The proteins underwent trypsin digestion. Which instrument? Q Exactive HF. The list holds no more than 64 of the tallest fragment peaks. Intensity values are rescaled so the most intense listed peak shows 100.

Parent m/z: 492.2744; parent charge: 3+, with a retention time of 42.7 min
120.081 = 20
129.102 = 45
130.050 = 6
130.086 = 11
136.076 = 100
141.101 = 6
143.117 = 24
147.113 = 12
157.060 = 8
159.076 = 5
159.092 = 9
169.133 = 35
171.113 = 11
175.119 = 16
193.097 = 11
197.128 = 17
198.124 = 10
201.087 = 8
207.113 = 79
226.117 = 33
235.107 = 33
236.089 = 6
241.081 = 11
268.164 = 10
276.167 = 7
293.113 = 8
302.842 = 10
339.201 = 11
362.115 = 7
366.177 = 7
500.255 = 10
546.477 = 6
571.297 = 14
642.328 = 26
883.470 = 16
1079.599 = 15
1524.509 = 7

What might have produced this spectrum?
AVPQPVAAVAASHTR - 99%

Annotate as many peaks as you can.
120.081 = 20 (n/a)
129.102 = 45 (n/a)
130.050 = 6 (n/a)
130.086 = 11 (n/a)
136.076 = 100 (n/a)
141.101 = 6 (n/a)
143.117 = 24 (a2)
147.113 = 12 (n/a)
157.060 = 8 (n/a)
159.076 = 5 (n/a)
159.092 = 9 (n/a)
169.133 = 35 (n/a)
171.113 = 11 (b2)
175.119 = 16 (y1)
193.097 = 11 (n/a)
197.128 = 17 (n/a)
198.124 = 10 (n/a)
201.087 = 8 (n/a)
207.113 = 79 (y3++)
226.117 = 33 (n/a)
235.107 = 33 (n/a)
236.089 = 6 (n/a)
241.081 = 11 (n/a)
268.164 = 10 (b3)
276.167 = 7 (y2)
293.113 = 8 (n/a)
302.842 = 10 (n/a)
339.201 = 11 (internal-PVAA)
362.115 = 7 (n/a)
366.177 = 7 (n/a)
500.255 = 10 (y4)
546.477 = 6 (n/a)
571.297 = 14 (y5)
642.328 = 26 (y6)
883.470 = 16 (y9)
1079.599 = 15 (y11)
1524.509 = 7 (n/a)

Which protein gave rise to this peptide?
Myosin-1 (myoA, Q4WC55, Aspergillus fumigatus), residues 1041 to 1055; the same sequence is also encoded elsewhere (other genes: 4).